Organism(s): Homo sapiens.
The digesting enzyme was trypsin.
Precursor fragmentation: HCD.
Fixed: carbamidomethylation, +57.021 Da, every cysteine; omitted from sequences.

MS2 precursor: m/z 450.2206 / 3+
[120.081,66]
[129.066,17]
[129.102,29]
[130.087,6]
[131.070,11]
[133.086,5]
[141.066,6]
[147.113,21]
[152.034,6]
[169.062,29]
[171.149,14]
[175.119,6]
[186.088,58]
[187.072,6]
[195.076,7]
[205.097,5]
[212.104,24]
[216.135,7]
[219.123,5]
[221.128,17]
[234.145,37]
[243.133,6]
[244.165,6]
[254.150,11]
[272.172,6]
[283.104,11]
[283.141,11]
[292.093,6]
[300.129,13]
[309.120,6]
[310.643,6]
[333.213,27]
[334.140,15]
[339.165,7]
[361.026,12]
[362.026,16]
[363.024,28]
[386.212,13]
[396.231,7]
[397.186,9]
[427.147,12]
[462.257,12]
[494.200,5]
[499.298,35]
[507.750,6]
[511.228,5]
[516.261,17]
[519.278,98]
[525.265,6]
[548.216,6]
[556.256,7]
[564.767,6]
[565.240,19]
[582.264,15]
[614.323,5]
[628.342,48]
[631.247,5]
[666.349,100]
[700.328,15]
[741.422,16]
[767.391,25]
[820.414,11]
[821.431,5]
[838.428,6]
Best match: GQNPNATFGEVSK (almost certain)
Molecular formula: C57H89N17O21 | Error: -1.4 ppm | Matched intensity: 64% | Observed mass: 1347.640 Da | Order not shown by the fragments: G1-Q2
Peak assignments:
mz,ion
120.08,Imm-F
129.10,y1-H2O
130.09,y1-NH3
147.11,y1
169.06,b2-NH3
186.09,b2
187.07,GE internal
205.10,FG internal
212.10,NP internal
216.14,y2-H2O
234.15,y2
283.10,b3-NH3
283.14,PNA internal
300.13,b3
333.21,y3
334.14,FGE internal
397.19,b4
462.26,y4
494.20,b5-NH3
511.23,b5
516.26,y10-H2O(2+)
519.28,y5
525.27,y10(2+)
565.24,b6-NH3
582.26,b6
666.35,y6
767.39,y7
820.41,y8-H2O
838.43,y8